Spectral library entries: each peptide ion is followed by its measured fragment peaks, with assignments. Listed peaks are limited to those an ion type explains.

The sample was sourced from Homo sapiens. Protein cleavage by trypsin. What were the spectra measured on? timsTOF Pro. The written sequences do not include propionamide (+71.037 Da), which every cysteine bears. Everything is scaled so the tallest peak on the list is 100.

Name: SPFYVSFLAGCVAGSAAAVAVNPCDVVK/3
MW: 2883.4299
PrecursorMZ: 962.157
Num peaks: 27
332.162 7 b_3
350.168 6 int YVS
387.135 6 int PCD
495.218 7 b_4
507.260 10 int PFYV
585.269 18 int PCDVV
594.290 25 b_5
681.323 13 b_6
731.375 58 y_6
810.382 15 b_7-H2O
828.398 18 b_7
845.419 67 y_7
941.482 17 b_8
944.484 87 y_8
1012.513 24 b_9
1015.522 100 y_9
1069.530 20 b_10
1114.591 30 y_10
1243.582 9 b_11
1256.668 11 y_12
1413.690 33 b_13
1471.740 12 y_15
1539.740 29 b_15-H2O
1542.792 9 y_16
1557.744 17 b_15
1610.767 29 b_16-H2O
1699.812 35 b_17
Assignment confidence: almost certain, 99%

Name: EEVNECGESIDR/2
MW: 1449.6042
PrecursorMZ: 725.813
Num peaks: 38
214.117 4 int VN
231.102 5 a_2
241.083 12 b_2-H2O
244.094 4 int NE
259.094 17 b_2
290.150 11 y_2
340.149 4 b_3-H2O
343.163 5 int EVN
358.160 8 b_3
400.127 3 int NEC-H2O
403.229 8 y_3
418.143 6 int NEC
444.208 3 a_4
454.194 9 b_4-H2O
455.179 4 b_4-NH3
472.208 25 b_4
490.264 35 y_4
538.229 4 y_9-H2O++
547.233 3 y_9++
573.250 3 a_5
583.234 14 b_5-H2O
584.225 16 b_5-NH3
588.254 3 y_10-NH3++
601.247 28 b_5
619.307 22 y_5
676.326 66 y_6
716.812 4 parent-H2O++
717.290 6 parent-NH3++
757.277 3 b_6-H2O
758.270 5 b_6-NH3
850.370 100 y_7
944.337 3 b_8-NH3
961.409 13 y_8-H2O
979.413 71 y_8
1076.433 5 y_9-NH3
1093.457 98 y_9
1175.508 10 y_10-NH3
1192.532 20 y_10
Assignment confidence: almost certain, 99%